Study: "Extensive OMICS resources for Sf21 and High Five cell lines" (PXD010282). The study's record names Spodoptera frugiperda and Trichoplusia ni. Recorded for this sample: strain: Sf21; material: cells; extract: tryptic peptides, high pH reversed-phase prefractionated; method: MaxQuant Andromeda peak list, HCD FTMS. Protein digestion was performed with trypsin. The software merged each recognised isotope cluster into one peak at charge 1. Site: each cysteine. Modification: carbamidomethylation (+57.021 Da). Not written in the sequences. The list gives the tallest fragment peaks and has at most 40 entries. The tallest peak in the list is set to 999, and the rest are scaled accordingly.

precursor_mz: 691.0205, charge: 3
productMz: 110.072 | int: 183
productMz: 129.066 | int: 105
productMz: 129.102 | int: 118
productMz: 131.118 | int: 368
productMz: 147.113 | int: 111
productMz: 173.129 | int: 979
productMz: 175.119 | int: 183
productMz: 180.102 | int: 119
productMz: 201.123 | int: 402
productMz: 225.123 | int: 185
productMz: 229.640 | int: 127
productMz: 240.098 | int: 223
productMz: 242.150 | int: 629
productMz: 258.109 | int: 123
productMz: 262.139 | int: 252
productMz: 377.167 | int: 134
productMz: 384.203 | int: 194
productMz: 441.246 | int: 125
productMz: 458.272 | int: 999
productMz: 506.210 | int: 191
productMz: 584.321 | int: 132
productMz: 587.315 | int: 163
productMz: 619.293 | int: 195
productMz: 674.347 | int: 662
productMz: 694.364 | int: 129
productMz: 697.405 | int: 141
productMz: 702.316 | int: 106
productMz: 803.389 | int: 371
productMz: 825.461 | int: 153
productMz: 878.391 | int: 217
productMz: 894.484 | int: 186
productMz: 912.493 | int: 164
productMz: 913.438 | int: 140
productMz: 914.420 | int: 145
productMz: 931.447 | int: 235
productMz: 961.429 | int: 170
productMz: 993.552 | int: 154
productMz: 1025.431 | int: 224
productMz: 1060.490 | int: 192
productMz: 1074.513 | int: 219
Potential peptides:
  TVVFHLQSVEQESEPVSR, probability 99%
Elemental formula: C90H143N25O31
Calculated monoisotopic mass: 2070.0382 Da
Intensity explained: 71%
Cleavages seen: 12 of 17
Precursor neutral mass: 2070.040 Da
Fragment matches:
y1 175.119
y4 458.272
y4++ 229.640
y5 587.315
y6 674.347
y7 803.389
y8 931.447
y9 1060.490
b2 201.123
b5 584.321
b6 697.405
b7 825.461
b8 912.493
y4-NH3 441.246
y8-H2O 913.438
y8-NH3 914.420
b8-H2O 894.484
b9-H2O 993.552
a2 173.129
int. EQ-H2O 240.098
int. LQ 242.150
int. EQ 258.109
int. VFH 384.203
Imm-H 110.072